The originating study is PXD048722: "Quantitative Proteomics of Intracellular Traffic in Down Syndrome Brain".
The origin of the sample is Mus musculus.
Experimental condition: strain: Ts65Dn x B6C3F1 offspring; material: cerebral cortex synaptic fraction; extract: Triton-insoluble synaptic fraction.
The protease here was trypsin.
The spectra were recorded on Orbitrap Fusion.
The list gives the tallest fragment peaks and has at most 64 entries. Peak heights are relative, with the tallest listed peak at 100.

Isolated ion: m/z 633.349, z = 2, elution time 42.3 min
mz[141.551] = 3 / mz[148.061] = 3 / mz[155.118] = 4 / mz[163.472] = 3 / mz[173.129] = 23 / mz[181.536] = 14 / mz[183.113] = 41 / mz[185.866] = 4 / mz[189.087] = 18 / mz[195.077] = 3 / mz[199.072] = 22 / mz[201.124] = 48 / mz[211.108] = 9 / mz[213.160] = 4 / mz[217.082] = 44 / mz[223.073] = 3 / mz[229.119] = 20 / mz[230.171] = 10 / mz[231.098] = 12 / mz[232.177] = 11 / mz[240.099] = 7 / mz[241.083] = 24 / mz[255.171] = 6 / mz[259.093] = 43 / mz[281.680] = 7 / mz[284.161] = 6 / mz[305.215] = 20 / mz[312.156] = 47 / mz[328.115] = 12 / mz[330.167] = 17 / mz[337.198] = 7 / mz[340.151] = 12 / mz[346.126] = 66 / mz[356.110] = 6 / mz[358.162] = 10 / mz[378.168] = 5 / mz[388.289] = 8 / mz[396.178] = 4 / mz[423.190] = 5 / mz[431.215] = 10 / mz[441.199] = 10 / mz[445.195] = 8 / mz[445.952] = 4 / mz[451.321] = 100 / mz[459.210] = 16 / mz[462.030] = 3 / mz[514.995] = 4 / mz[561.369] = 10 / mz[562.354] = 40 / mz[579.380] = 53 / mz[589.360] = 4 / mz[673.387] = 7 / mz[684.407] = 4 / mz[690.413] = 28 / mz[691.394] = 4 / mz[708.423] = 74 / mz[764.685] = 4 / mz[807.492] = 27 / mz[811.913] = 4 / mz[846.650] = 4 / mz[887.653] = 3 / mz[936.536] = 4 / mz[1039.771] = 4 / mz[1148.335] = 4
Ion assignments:
* 173.129 = a_2
* 183.113 = b_2-H2O
* 189.087 = SE-CO internal
* 199.072 = SE-H2O internal
* 201.124 = b_2
* 211.108 = EV-H2O internal
* 217.082 = SE internal
* 229.119 = EV internal
* 231.098 = EE-CO internal
* 241.083 = EE-H2O internal
* 259.093 = EE internal
* 305.215 = tag ion
* 312.156 = b_3-H2O
* 328.115 = SEE-H2O internal
* 330.167 = b_3
* 340.151 = EEV-H2O internal
* 346.126 = SEE internal
* 358.162 = EEV internal
* 431.215 = a_4
* 441.199 = b_4-H2O
* 445.195 = SEEV internal
* 451.321 = y_1
* 459.210 = b_4
* 561.369 = y_2-H2O
* 562.354 = y_2-NH3
* 579.380 = y_2
* 690.413 = y_3-H2O
* 691.394 = y_3-NH3
* 708.423 = y_3
* 807.492 = y_4
* 936.536 = y_5
Call: LSEEVEQK(+304.21)
Chance of being right: 99%
Modifications: a TMTpro tag on K8 | Bonds covered: 6 of 7 | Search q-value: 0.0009 | Precursor neutral mass: 1264.683 Da